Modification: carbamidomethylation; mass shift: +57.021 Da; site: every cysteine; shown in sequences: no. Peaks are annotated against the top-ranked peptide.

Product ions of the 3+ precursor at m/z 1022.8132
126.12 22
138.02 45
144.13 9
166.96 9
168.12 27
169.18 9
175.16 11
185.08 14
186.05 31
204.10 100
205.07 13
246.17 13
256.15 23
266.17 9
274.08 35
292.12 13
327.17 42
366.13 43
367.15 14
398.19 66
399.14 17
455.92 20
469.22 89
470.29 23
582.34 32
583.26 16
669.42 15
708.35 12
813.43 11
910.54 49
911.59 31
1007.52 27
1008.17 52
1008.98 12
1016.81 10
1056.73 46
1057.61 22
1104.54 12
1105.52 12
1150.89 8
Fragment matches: no ion series assigned
Best hit: not identified
Precursor neutral mass: 3065.418 Da

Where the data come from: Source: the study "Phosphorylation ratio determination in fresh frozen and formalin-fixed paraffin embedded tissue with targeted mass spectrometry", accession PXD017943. The specimen is from Homo sapiens. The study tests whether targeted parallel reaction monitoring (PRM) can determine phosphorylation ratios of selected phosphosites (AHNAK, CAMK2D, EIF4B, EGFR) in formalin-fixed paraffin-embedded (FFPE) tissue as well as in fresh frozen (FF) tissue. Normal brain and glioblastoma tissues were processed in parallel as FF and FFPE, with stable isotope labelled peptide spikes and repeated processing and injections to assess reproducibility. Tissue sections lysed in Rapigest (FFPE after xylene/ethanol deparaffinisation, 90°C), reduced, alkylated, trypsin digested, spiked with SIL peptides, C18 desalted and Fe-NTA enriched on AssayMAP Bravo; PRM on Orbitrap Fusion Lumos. Sample details: material: fresh frozen brain tissue; clinical group: normal brain. Acquired on Orbitrap Fusion Lumos. Fragment masses are of low resolution, good to about 0.5 m/z.